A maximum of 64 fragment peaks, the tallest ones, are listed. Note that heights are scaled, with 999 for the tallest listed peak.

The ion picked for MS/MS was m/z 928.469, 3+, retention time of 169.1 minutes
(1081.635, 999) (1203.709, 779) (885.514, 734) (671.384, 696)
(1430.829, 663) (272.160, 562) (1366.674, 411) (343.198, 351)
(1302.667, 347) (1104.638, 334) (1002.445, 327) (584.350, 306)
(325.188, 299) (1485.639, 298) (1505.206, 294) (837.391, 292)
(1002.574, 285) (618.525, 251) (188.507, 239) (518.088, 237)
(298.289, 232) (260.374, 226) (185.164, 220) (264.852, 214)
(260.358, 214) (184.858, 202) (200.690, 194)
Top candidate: QQNDVWSIGLYEGPDPVTLSPAAGIR (low)
Matched peaks:
584.350	y6
671.384	y7
885.514	y9
1081.635	y11

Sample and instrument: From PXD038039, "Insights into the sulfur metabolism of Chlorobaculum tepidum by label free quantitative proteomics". The origin of the sample is Chlorobaculum tepidum TLS. Experimental condition: material: whole cell lysate; time: 20 hours post incubation. Proteins were cut into peptides with trypsin. Fragmentation by HCD.